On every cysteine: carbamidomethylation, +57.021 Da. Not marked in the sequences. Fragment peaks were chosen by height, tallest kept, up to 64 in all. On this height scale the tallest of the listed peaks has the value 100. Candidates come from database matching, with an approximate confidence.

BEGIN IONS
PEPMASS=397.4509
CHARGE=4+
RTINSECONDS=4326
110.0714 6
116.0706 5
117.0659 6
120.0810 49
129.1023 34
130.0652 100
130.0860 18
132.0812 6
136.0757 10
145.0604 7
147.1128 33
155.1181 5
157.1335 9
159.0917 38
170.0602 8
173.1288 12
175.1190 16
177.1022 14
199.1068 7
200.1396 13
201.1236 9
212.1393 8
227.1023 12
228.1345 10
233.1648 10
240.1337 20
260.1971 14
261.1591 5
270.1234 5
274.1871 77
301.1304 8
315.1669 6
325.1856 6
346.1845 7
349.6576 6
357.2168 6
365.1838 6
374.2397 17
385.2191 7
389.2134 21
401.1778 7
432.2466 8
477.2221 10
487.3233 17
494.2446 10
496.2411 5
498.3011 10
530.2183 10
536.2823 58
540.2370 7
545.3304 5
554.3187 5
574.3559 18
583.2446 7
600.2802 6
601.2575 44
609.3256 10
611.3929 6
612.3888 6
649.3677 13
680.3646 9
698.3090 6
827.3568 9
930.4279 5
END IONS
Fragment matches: 147.1128 [y1] | 260.1971 [y2] | 374.2397 [y3] | 487.3233 [y4] | 574.3559 [y5] | 601.2575 [b5] | 301.1304 [b5 2+] | 698.3090 [b6] | 349.6576 [b6 2+] | 827.3568 [b7] | 129.1023 [y1-H2O] | 130.0860 [y1-NH3] | 357.2168 [y3-NH3] | 583.2446 [b5-H2O] | 315.1669 [int SLN] | 401.1778 [int RED] | 530.2183 [int ERED] | 159.0917 [imm W]
Match: AEREDPEWSLNIK
Conf.: very high, 99%
Elemental formula: C69H107N19O24 | Precursor mass error: +0.5 ppm | Share of listed intensity explained: 32% | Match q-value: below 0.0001 | Protein: Vitellogenin (NEMVEDRAFT_v1g205229, A7S177) | Precursor neutral mass: 1585.774 Da | Stretches of unproven order: A1-D5
Probably mixed in: RHFICSEILDAVK/4 at m/z 397.71, with 432.2466 [y4] | 545.3304 [y5] | 554.3187 [b4] | 930.4279 [b7]

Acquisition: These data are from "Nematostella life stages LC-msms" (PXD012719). Organism of origin: Nematostella vectensis. The sample was digested using trypsin. Run on Q Exactive, fragmented with HCD.